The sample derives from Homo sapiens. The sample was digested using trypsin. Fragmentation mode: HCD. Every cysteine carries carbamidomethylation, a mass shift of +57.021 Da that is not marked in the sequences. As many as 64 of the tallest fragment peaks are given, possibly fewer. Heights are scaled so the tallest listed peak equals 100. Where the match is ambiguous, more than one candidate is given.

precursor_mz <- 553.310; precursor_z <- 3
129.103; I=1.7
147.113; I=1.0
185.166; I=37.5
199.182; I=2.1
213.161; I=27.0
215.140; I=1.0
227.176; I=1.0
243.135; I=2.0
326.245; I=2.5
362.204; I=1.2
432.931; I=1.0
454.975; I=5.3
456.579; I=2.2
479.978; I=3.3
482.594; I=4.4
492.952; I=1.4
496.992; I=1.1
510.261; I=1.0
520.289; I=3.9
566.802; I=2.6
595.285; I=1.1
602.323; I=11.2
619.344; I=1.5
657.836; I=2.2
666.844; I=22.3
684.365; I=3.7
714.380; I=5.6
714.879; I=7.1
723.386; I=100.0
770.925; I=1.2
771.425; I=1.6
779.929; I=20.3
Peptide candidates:
1. VLLEAIERDKENTK (confidence 99%)
Modified residues: none; Chemical formula: C71H124N20O25; Matched intensity: 93%; Cleavages seen: 9 of 13; Protein: Pre-mRNA-processing factor 39 (PRPF39, Q86UA1); Position in protein: 515-528; Taxon: Homo sapiens; Observed mass: 1656.908 Da
What each peak is: y1 147.113 | y3 362.204 | y5 619.344 | y8++ 510.261 | y9++ 566.802 | y10++ 602.323 | y11++ 666.844 | y12++ 723.386 | y12+++ 482.594 | y13++ 779.929 | y13+++ 520.289 | b2 213.161 | b3 326.245 | y1-H2O 129.103 | y11-H2O++ 657.836 | y12-H2O++ 714.380 | y12-NH3++ 714.879 | y13-H2O++ 770.925 | a2 185.166 | LL-CO internal 199.182 | LE-CO internal 215.140 | LL internal 227.176 | LE internal 243.135 | y13-H2O++ 13C 771.425